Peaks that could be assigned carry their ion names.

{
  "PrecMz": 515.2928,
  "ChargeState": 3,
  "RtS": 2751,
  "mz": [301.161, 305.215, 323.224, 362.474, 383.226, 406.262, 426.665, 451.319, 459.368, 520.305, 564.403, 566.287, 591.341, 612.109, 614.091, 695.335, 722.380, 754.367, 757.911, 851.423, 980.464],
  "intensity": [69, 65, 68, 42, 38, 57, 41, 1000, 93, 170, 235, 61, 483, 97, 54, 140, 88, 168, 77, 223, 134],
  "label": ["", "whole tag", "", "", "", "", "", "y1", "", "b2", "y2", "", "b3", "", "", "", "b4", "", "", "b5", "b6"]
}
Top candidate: (tmtpro)-SQAMEELK(tmtpro) (99%)
Modifications: a TMTpro tag on the N-terminus and a TMTpro tag on K8 | Chemical formula: C54[13C]14H116N12[15N]4O21S | Monoisotopic mass: 1542.8573 Da | Species: Homo sapiens | Observed mass: 1542.857 Da

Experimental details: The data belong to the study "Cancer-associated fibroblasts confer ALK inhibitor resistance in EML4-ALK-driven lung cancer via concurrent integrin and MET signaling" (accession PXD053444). Origin (species): Homo sapiens. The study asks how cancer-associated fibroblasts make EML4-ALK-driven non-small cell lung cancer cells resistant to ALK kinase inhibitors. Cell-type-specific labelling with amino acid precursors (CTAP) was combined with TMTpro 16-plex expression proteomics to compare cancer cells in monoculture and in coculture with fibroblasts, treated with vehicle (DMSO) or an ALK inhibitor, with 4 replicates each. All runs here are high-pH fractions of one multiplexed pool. Sample details: run type: fraction series; extract: whole proteome (no phospho-enrichment); tmt channels: vehicle (DMSO) or ALK inhibitor (AL1), monoculture or coculture with fibroblasts, 4 replicates each; fraction: 11. The protease used was trypsin. MS/MS acquired on Q Exactive.